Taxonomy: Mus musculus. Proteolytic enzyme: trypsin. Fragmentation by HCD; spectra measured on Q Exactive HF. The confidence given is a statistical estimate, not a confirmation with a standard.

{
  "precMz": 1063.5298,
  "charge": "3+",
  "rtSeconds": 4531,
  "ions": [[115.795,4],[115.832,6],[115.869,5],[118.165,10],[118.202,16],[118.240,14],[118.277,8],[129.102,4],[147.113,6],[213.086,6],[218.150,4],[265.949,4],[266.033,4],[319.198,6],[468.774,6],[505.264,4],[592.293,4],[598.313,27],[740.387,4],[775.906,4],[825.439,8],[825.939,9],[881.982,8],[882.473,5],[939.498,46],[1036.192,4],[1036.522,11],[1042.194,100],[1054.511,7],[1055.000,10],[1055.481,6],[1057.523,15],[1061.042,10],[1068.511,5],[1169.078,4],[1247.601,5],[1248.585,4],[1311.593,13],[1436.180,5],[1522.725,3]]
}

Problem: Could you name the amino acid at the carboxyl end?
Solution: The residue is lysine (K).

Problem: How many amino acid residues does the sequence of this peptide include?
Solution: Number of residues: 31.

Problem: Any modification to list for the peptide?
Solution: Yes, this peptide has oxidation on M24.

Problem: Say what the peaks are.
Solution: 1042.194 is precursor-CH4SO 3+, 939.498 is b18 2+, 598.313 is b11 2+, 1057.523 is precursor-H2O 3+, 1311.593 is y13, 1061.042 is b21 2+, 1055.000 is y21 2+, 825.939 is b16 2+ isotope, 881.982 is b17 2+, 825.439 is b16 2+, 147.113 is y1, 319.198 is y3, 468.774 is b8 2+, 1068.511 is y10, 1247.601 is y13-CH4SO, 129.102 is y1-H2O, 592.293 is y6, 775.906 is b15 2+, 218.150 is y2, 1169.078 is b23 2+, 505.264 is y5, 740.387 is b14 2+

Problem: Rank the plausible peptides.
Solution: KPRPTRAEGSDVANAVLDGADCIM(ox)LSGETAK
Confidence: 0.99